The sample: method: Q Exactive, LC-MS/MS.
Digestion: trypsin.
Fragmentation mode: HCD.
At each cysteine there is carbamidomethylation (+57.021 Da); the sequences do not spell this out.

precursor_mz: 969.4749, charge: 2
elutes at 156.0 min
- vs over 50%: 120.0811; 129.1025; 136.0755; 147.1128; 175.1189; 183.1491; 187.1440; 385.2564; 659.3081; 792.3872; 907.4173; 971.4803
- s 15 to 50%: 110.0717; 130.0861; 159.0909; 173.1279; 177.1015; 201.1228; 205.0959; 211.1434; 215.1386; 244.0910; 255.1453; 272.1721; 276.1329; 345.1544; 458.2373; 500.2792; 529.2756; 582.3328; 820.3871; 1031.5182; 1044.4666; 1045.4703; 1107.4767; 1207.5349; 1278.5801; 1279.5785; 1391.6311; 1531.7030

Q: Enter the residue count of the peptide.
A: It contains 17 residues.

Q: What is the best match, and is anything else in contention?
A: GFASLALAYHN(deam)YEDLPR
Conf.: 0.99

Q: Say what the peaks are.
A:
- immonium H, 110.0717
- immonium F, 120.0811
- immonium Y, 136.0755
- internal SL-CO, 173.1279
- y1, 175.1189
- a2, 177.1015
- internal LP-CO, 183.1491
- internal SL, 201.1228
- b2, 205.0959
- internal LP, 211.1434
- y2-NH3, 255.1453
- y2, 272.1721
- b3, 276.1329
- b4-H2O, 345.1544
- y3, 385.2564
- b5-H2O, 458.2373
- y4, 500.2792
- b6-H2O, 529.2756
- y6, 792.3872
- y7, 907.4173
- b10, 1031.5182
- y8, 1044.4666
- y8 isotope, 1045.4703
- y9, 1207.5349
- y10, 1278.5801
- y10 isotope, 1279.5785

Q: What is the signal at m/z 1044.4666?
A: The annotation at m/z 1044.4666 is y8, which stands for the last 8 residues (HNYEDLPR), charge 1+.